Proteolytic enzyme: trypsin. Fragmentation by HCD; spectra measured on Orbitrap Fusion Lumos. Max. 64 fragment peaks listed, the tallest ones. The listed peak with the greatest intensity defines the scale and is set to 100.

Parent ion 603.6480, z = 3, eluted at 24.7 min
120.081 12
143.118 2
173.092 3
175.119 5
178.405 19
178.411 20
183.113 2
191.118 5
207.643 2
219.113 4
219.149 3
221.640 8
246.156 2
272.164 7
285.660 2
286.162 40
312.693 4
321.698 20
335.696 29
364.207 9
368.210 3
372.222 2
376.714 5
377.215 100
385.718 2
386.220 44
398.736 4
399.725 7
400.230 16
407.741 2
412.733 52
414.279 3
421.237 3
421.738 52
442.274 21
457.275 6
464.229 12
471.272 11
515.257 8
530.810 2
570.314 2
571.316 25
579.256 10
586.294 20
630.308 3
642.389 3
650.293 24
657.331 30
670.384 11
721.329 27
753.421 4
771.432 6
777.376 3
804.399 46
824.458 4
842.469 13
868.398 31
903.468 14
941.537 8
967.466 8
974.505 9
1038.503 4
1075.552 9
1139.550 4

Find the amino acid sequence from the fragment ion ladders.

The precursor, m/z 603.6480 with charge state 3+, has neutral mass 1807.922 Da.

The y series goes from the C-terminus, and its starting value is water plus a proton (19.018):
y1 175.119: +156.101 = R
y2 246.156: +71.037 = A
y4 464.229: +218.073 = tentatively A + M(+15.99), or M + S, order unknown
y5 579.256: +115.027 = D
y6 650.293: +71.037 = A
y7 721.329: +71.036 = A
y8 868.398: +147.069 = F
y9 967.466: +99.068 = V
y10 1038.503: +71.037 = A
y11 1139.550: +101.047 = T
The last y ion falls 669.38 short of MH+, which corresponds to a stretch of undetermined residues

b ions read from the N-terminal end; the starting point is a proton (1.007):
b1 442.274: +441.267 = H with the terminal +304.21
b2 571.316: +129.042 = E
b3 670.384: +99.068 = V
b4 771.432: +101.048 = T
b5 842.469: +71.037 = A
b6 941.537: +99.068 = V

Combined: (+304.21)-HEVTAVFAAD[gap 218.073]AR. These steps give only the mass of each gap.

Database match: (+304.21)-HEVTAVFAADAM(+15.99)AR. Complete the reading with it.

218.073 = AM(+15.99) (calculated 218.073)
The whole peptide comes to 1807.921 Da, against 1807.922 measured.

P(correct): 99%
Peaks accounted for:
| m/z | ion |
|---|---|
| 377.215 | b(4)-H2O^2+ |
| 412.733 | b(5)-H2O^2+ |
| 421.738 | b(5)^2+ |
| 804.399 | y(8)-CH4SO |
| 386.220 | b(4)^2+ |
| 286.162 | b(2)^2+ |
| 868.398 | y(8) |
| 657.331 | y(7)-CH4SO |
| 335.696 | b(3)^2+ |
| 721.329 | y(7) |
| 571.316 | b(2) |
| 650.293 | y(6) |
| 442.274 | b(1) |
| 586.294 | y(6)-CH4SO |
| 400.230 | y(4)-CH4SO |
| 903.468 | y(9)-CH4SO |
| 842.469 | b(5) |
| 120.081 | immonium F |
| 464.229 | y(4) |
| 471.272 | b(6)^2+ |
| 670.384 | b(3) |
| 579.256 | y(5) |
| 974.505 | y(10)-CH4SO |
| 1075.552 | y(11)-CH4SO |
| 515.257 | y(5)-CH4SO |
| 221.640 | b(1)^2+ |
| 941.537 | b(6) |
| 967.466 | y(9) |
| 771.432 | b(4) |
| 191.118 | FA-CO internal |
| 175.119 | y(1) |
| 824.458 | b(5)-H2O |
| 1139.550 | y(11) |
| 1038.503 | y(10) |
| 753.421 | b(4)-H2O |
| 219.113 | FA internal |
| 173.092 | TA internal |
| 414.279 | a(1) |
| 642.389 | a(3) |
| 246.156 | y(2) |